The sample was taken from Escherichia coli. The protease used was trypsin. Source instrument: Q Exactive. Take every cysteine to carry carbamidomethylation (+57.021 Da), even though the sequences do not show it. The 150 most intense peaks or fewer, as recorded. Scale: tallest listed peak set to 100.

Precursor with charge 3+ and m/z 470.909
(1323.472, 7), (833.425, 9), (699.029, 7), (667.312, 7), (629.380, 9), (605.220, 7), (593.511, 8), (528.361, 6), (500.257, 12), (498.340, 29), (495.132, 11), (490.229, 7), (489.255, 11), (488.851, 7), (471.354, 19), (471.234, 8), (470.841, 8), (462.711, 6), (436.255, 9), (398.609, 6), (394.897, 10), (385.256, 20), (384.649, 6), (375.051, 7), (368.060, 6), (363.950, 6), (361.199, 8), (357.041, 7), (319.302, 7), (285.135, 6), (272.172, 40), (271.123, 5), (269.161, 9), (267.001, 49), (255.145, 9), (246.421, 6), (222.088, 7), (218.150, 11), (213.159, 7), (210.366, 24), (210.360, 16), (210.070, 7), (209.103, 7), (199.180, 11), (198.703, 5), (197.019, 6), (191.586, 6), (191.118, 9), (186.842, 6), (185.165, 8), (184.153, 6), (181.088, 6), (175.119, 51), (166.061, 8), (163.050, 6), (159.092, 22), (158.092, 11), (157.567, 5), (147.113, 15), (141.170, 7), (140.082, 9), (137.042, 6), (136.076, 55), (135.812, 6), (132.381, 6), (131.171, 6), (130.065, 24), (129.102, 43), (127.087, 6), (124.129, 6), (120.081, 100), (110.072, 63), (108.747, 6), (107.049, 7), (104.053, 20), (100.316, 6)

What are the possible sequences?
M[+15.9949]DKYIDMLIPR 95% / MDKYIDM[+15.9949]LIPR 5%

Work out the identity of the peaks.
104.053 → imm M
136.076 → imm Y
158.092 → y(1)-NH3+
175.119 → y(1)+
255.145 → y(2)-NH3+
272.172 → y(2)+
385.256 → y(3)+
490.229 → b(4)-CH4SO+
498.340 → y(4)+
629.380 → y(5)+
667.312 → b(5)+

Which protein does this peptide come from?
Gamma-glutamyl phosphate reductase (proA, Q8X7N4), residues 190 to 200.

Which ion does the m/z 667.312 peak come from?
The peak at m/z 667.312 comes from b(5)+, that is, the first 5 residues (MDKYI), charge 1+.